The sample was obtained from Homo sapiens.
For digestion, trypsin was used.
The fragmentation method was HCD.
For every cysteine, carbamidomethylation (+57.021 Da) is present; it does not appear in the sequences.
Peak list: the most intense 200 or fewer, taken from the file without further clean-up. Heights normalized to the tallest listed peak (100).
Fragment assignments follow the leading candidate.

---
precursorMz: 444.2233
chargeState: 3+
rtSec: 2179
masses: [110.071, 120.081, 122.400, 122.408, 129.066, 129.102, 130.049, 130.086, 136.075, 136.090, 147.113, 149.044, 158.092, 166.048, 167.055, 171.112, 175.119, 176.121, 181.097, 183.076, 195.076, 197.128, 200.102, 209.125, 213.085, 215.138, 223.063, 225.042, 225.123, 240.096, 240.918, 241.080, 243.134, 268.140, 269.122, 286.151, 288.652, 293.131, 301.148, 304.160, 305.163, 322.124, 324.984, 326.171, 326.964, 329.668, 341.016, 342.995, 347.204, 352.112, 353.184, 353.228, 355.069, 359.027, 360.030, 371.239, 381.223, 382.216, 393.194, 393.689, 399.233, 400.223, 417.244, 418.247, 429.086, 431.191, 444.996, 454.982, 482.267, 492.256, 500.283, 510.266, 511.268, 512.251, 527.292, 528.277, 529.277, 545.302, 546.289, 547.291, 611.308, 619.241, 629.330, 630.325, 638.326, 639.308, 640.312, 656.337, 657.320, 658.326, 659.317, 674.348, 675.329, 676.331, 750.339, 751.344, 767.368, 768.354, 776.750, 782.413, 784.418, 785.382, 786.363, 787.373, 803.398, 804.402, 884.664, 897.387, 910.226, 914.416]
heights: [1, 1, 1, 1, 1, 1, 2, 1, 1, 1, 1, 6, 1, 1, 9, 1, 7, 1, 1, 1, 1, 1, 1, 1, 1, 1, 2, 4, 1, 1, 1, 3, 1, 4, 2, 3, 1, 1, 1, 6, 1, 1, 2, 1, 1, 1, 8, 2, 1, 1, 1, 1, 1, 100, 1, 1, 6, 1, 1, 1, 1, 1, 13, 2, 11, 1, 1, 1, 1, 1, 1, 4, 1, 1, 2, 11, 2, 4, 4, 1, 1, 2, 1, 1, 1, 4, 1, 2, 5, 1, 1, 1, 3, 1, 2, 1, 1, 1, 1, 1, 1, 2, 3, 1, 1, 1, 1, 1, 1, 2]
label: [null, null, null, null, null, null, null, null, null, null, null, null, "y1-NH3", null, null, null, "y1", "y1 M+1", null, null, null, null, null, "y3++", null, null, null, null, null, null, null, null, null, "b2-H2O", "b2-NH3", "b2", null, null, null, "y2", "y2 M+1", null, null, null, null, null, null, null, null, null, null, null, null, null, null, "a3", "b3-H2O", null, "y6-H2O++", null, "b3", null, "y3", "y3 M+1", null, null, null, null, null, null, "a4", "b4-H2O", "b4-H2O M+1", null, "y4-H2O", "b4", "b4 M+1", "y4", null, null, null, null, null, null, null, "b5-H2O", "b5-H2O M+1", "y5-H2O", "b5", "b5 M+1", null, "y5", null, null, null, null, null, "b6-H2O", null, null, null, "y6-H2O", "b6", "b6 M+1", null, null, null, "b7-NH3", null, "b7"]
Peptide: ERLEQ[+0.9840]EQLER, probability 80% or ERLEQEQ[+0.9840]LER, probability 15%
Too few site-determining ions to place the modification firmly.
Protein: Protein enabled homolog (ENAH, Q8N8S7) | Position in protein: 184-193 | Taxon: Homo sapiens | Neutral mass: 1329.648 Da